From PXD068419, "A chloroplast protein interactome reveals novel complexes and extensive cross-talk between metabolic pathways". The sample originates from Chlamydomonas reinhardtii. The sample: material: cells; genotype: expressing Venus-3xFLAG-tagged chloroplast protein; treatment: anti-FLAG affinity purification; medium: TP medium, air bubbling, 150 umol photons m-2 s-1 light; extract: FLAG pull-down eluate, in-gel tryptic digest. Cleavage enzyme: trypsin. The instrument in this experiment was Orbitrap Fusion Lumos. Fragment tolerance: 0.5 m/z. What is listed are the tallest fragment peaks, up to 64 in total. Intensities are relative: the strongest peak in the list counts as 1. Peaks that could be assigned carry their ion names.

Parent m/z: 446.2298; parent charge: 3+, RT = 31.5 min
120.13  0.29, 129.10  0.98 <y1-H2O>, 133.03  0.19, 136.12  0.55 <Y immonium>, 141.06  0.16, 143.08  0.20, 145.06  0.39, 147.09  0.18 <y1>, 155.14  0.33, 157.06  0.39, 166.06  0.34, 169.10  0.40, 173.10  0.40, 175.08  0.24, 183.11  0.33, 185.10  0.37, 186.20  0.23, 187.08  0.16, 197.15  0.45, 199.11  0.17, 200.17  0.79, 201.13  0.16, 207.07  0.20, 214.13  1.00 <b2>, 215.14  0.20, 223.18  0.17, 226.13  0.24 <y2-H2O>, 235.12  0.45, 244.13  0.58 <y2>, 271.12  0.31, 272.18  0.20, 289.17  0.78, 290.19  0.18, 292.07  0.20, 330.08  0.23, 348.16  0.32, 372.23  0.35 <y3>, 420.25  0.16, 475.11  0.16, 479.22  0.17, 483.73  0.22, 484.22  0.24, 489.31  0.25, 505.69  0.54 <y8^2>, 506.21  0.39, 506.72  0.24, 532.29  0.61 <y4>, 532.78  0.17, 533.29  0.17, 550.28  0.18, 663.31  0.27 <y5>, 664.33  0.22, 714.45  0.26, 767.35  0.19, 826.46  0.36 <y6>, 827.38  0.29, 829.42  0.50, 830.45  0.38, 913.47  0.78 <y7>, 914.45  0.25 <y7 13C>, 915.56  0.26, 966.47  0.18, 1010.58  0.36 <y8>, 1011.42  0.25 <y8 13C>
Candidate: VNIPSYMC(cam)KPK (99%)
PTMs: carbamidomethylation on C8
Error: -0.3 ppm
Matched intensity: 35%
Bond coverage: 9 of 10
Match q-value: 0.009
From protein: Small ribosomal subunit protein uS4c (rps4, P48270)
Taxon: Chlamydomonas reinhardtii
Measured neutral mass: 1335.668 Da